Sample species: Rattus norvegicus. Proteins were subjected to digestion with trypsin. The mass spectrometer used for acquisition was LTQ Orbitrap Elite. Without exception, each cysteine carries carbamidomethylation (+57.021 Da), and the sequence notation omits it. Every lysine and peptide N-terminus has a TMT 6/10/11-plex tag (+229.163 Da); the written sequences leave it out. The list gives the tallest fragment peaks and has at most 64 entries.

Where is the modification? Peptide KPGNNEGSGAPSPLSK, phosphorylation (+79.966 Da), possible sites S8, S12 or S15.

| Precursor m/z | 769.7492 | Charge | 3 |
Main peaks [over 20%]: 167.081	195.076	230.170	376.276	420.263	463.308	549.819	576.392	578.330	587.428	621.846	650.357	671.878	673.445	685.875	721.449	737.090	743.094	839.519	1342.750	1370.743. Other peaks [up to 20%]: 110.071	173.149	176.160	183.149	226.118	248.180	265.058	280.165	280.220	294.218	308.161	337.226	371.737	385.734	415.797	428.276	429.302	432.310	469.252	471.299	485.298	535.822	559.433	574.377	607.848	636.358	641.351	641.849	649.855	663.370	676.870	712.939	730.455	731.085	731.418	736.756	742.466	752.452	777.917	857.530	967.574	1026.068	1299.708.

The modification sits at S12, so the peptide is KPGNNEGSGAPS[Phospho]PLSK. With the modification on S12 there is a fit to y2 at 463.308, y3 at 576.392 and y4 at 673.445; with it on S15 there is not. The observation of b9++ at 650.357, b10++ at 685.875 and b10 at 1370.743 is consistent with S12 and inconsistent with S8.

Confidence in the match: 99%
Ion assignments:
- y1 +K, 376.276
- y2 +S, 463.308
- y3 +L, 576.392
- y4 +P, 673.445
- y4++, 337.226
- y6++ +PS[Phospho], 469.252
- b1 +K, 587.428
- b1++, 294.218
- b4++ +PGN, 428.276
- b5++ +N, 485.298
- b6++ +E, 549.819
- b7++ +G, 578.330
- b8++ +S, 621.846
- b9 +G, 1299.708
- b9++, 650.357
- b10 +A, 1370.743
- b10++, 685.875
- y5-H3PO4, 742.466
- y5-H3PO4++, 371.737
- y6-H3PO4, 839.519
- y6-H3PO4++, 420.263
- y8-H3PO4, 967.574
- b9-H2O++, 641.351
- b9-NH3++, 641.849
- b10-H2O++, 676.870
- a1, 559.433
- a10, 1342.750
- p-H3PO4+++, 737.090
- int(GAP), 226.118
- int(PS[Phospho]), 265.058
- intact tag, 230.170